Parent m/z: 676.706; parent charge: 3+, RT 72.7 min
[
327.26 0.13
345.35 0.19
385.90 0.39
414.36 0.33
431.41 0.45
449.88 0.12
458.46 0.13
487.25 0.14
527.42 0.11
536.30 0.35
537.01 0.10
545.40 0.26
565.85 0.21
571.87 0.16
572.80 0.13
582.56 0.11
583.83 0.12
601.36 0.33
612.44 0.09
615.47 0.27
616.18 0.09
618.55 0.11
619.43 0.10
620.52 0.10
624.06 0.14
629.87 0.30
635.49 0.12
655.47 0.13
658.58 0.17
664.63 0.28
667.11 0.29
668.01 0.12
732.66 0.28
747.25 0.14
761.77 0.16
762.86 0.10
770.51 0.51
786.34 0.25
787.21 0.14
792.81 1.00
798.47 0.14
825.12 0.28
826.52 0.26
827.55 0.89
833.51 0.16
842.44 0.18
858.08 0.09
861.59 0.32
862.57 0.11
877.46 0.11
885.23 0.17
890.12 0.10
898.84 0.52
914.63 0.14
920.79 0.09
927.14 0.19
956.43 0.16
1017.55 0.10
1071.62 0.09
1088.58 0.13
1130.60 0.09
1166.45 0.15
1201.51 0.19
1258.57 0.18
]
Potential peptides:
* ISITDKMIDLAGPQSIIGR (0.90)
Formula: C88H154N24O28S; Calculated mass: 2027.1085 Da; Matched intensity: 45%; Bond coverage: 11 of 18; Order not shown by the fragments: I1-S2, T4-K6, I8-D9, P13-Q14, I17-R19
Annotated peaks: 827.55 -> y8 | 898.84 -> b17++ or y9 | 770.51 -> y7 | 385.90 -> y7++ | 414.36 -> y8++ | 601.36 -> b11++ | 629.87 -> b12++ | 545.40 -> y5 | 786.34 -> b15++ | 565.85 -> b10++ | 1201.51 -> b11 | 345.35 -> y3 | 1258.57 -> b12 | 842.44 -> b16++ | 658.58 -> b6 | 914.63 -> y17++ | 655.47 -> y6-H2O | 327.26 -> y3-H2O | 458.46 -> y4 | 449.88 -> y9++ | 527.42 -> y5-H2O | 1017.55 -> b9 | 620.52 -> y12++ | 1130.60 -> b10 | 858.08 -> y16++

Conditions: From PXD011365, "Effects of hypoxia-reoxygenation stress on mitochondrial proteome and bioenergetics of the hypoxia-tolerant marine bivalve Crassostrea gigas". Sample species: Magallana gigas. Conditions of this sample: material: gill mitochondria. Proteolytic enzyme: trypsin. Fragment ions were generated by CID. Fragment tolerance: 0.5 m/z.